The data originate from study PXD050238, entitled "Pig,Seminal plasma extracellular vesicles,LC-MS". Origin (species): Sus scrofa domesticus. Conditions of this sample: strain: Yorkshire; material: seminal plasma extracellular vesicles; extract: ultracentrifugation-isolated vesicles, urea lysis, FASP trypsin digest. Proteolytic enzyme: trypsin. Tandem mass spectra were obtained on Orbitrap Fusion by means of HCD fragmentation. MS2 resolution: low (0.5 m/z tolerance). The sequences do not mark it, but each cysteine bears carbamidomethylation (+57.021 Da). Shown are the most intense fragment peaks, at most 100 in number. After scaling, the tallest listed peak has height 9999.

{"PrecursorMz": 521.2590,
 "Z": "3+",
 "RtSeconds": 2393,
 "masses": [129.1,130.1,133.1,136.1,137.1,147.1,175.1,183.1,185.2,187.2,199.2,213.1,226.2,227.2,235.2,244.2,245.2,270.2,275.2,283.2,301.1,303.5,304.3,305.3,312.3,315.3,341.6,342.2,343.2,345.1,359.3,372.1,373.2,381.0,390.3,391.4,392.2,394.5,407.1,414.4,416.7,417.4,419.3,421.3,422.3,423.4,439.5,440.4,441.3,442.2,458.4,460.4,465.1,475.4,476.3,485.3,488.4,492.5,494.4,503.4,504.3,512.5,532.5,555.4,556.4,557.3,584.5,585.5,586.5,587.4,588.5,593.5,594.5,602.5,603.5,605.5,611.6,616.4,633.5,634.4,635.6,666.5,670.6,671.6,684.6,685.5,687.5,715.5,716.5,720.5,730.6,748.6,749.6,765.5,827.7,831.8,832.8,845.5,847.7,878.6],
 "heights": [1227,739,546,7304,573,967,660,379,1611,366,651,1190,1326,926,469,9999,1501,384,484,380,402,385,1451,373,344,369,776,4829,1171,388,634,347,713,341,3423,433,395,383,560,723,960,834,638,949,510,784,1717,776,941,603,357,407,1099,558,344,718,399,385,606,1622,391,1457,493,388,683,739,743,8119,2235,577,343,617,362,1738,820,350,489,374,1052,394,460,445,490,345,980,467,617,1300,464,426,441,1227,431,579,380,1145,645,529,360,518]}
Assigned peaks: imm. Y = 136.1, y1 = 147.1, b2 = 213.1, y2-H2O = 226.2, y2 = 244.2, y3 = 359.3, y4 = 488.4, y5 = 585.5, y5 13C = 586.5, b6 or b11 2+ = 602.5, y6 = 684.6, y6 13C = 685.5, b7 = 715.5, b7 13C = 716.5, y7 = 847.7, b8 = 878.6
ID: VLCGGDLYVPEDPK [high, 99%]
Modifications: only the fixed ones
Calculated mass: 1560.7494 Da
Share of listed intensity explained: 38%
Bond coverage: 8 of 13